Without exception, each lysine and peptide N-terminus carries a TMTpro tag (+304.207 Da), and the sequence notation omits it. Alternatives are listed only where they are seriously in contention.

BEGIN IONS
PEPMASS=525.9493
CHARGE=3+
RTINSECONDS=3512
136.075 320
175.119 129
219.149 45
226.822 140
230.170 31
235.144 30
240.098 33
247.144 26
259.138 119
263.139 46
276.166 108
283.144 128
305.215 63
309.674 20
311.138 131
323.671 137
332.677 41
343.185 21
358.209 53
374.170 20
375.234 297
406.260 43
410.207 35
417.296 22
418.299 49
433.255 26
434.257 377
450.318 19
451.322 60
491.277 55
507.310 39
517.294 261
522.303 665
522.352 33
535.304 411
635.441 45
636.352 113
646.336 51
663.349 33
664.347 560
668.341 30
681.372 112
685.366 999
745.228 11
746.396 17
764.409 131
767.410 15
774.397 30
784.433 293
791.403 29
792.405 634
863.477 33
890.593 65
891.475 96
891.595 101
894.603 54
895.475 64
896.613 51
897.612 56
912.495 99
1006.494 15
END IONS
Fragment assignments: 136.075 is immonium Y | 175.119 is y1 | 219.149 is FV-CO internal | 235.144 is VY-CO internal | 247.144 is FV internal | 259.138 is y2-NH3 | 263.139 is VY internal | 276.166 is y2 | 283.144 is YF-CO internal | 305.215 is tag ion | 311.138 is YF internal | 343.185 is y5^2 | 358.209 is y3-NH3 | 375.234 is y3 | 406.260 is a1 | 410.207 is VYF internal | 434.257 is b1 | 507.310 is a2 | 517.294 is b2-H2O | 522.303 is y4 | 535.304 is b2 | 636.352 is a3 | 646.336 is b3-H2O | 664.347 is b3 | 668.341 is y5-NH3 | 685.366 is y5 | 764.409 is a4 | 767.410 is y6-NH3 | 774.397 is b4-H2O | 784.433 is y6 | 792.405 is b4 | 863.477 is a5 | 891.475 is b5 | 895.475 is y7-NH3 | 912.495 is y7
Putative IDs:
* ETEQVYFVTR, probability 0.99
Formula: C65[13C]7H111N15[15N]2O22; Theoretical neutral mass: 1574.8265 Da; Error: -0.3 ppm; Intensity explained: 84%; Cleavages seen: 9 of 9; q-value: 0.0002; Protein's organism: Bdellovibrio bacteriovorus; Residues whose order the peaks leave open: none

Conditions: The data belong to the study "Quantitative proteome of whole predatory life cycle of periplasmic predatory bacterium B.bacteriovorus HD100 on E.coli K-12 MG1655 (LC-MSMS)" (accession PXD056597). Organism of origin: Bdellovibrio bacteriovorus HD100. Conditions of this sample: strain: HD100 and K-12 MG1655; material: cell pellet; genotype: wild type; medium: Ca/HEPES buffer. The protease used was trypsin. What were the spectra measured on? Orbitrap Fusion Lumos.